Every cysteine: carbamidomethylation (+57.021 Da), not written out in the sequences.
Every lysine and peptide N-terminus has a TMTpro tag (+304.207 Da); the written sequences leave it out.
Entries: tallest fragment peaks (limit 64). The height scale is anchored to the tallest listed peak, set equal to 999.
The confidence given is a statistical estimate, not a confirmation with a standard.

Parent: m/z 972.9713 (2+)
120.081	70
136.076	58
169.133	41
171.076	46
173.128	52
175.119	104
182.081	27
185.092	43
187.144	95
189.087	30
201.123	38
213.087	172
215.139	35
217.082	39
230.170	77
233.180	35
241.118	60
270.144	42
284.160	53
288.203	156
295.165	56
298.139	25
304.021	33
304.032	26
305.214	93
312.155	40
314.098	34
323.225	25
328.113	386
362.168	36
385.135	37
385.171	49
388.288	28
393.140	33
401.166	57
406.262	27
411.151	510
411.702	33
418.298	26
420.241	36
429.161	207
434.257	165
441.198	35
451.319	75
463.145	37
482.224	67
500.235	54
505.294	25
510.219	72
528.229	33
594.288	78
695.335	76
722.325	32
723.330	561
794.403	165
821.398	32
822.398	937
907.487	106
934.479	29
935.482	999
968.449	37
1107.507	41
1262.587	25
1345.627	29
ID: ECEVLPDDTVSTLY
Match confidence: very high
Modified residues: only the fixed ones; Chemical formula: C78[13C]7H134N16[15N]2O31S; Monoisotopic mass: 1943.9359 Da; Mass error: -4.0 ppm; Matched intensity: 68%; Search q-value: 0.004; Specificity: one end was not made by the enzyme
Fragment assignments:
* 136.076 = immonium Y
* 171.076 = int. ST-H2O
* 173.128 = int. TV-CO
* 182.081 = y1
* 185.092 = int. PD-CO
* 187.144 = int. TL-CO
* 189.087 = int. ST
* 201.123 = int. TV
* 213.087 = int. PD
* 215.139 = int. TL
* 217.082 = int. DT
* 295.165 = y2
* 305.214 = intact tag
* 328.113 = int. PDD
* 406.262 = a1
* 429.161 = int. PDDT
* 434.257 = b1
* 441.198 = int. LPDD
* 528.229 = int. PDDTV
* 594.288 = b2
* 695.335 = a3
* 723.330 = b3
* 794.403 = a4
* 822.398 = b4
* 907.487 = a5
* 935.482 = b5
* 1262.587 = b8
* 1345.627 = b9-H2O

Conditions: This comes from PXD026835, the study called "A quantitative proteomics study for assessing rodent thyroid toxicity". The sample was obtained from Rattus norvegicus. Recorded for this sample: strain: Wistar (RjHan:WI), male; material: liver; fraction: 2. Proteolysis: trypsin. Peptides were fragmented with HCD and the spectra were recorded on Q Exactive HF.